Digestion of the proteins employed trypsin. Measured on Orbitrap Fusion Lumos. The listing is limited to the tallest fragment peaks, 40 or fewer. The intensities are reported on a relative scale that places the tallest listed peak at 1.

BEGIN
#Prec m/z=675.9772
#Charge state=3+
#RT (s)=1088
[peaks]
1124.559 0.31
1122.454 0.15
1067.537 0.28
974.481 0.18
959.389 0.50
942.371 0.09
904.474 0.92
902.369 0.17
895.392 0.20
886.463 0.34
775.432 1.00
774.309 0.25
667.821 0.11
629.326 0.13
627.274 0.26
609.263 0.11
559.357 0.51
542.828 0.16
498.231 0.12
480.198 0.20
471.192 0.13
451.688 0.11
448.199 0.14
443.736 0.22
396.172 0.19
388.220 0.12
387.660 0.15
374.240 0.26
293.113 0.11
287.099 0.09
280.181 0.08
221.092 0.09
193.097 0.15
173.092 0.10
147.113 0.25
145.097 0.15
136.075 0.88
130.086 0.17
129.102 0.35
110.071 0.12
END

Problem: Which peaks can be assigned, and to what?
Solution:
147.113	y1
374.240	y4
559.357	y6
280.181	y6^2
775.432	y8
388.220	y8^2
904.474	y9
1067.537	y10
1124.559	y11
173.092	b2
498.231	b5
627.274	b6
774.309	b7
387.660	b7^2
902.369	b8
451.688	b8^2
959.389	b9
480.198	b9^2
1122.454	b10
129.102	y1-H2O
130.086	y1-NH3
886.463	y9-H2O
443.736	y9-H2O^2
609.263	b6-H2O
895.392	b9-CH4SO
942.371	b9-NH3
471.192	b9-H2O^2
145.097	a2
193.097	int GY-CO
221.092	int GY
293.113	int YE
110.071	Imm-H
136.075	Imm-Y

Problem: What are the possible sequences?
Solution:
1. ATSHTEM[+15.9949]QGYETDGKGGIK - 0.99

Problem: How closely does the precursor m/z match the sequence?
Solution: Theoretical m/z = 675.9776, thus error = -0.6 ppm.